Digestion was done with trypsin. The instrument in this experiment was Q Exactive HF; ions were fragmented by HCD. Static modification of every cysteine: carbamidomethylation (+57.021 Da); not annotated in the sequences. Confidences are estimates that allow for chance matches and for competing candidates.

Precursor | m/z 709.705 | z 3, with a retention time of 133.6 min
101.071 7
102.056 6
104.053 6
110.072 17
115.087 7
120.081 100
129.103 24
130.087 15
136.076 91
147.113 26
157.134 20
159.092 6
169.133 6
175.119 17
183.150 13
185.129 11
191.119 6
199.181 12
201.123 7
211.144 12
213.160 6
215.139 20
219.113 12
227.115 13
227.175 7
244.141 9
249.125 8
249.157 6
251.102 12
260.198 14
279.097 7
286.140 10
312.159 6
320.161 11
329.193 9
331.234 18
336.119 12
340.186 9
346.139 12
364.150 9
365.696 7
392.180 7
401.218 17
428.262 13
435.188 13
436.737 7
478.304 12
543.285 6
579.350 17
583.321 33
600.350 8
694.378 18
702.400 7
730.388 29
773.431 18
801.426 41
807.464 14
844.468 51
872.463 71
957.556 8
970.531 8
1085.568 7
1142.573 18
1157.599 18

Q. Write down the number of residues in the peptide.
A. 19 residues in total.

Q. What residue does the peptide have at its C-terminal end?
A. K, lysine.

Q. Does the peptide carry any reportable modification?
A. No, none.

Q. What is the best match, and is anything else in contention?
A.
1. SRPLEFAAIGDYLDTFALK 0.99

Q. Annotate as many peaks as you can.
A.
y1 +K	147.113
y2 +L	260.198
y3 +A	331.234
y4 +F	478.304
y5 +T	579.350
y6 +D	694.378
y7 +L	807.464
y8 +Y	970.531
y9^2 +D	543.285
y10 +G	1142.573
b2 +SR	244.141
b5 +PLE	583.321
b6 +F	730.388
b6^2	365.696
b7 +A	801.426
b7^2	401.218
b8 +A	872.463
b8^2	436.737
b11 +IGD	1157.599
y1-H2O	129.103
y1-NH3	130.087
b2-NH3	227.115
a7	773.431
a8	844.468
int AI-CO	157.134
int PL-CO	183.150
int AI	185.129
int FA-CO	191.119
int PL	211.144
int FA	219.113
int TF	249.125
int DY-CO	251.102
int DY	279.097
int IGD	286.140
int TFA	320.161
int GDY	336.119
int PLE	340.186
int DTF-H2O	346.139
int DTF	364.150
int DYL	392.180
int DTFA	435.188
imm E	102.056
imm F	120.081
imm Y	136.076

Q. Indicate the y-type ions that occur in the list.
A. y1, y2, y3, y4, y5, y6, y7, y8, y9 and y10.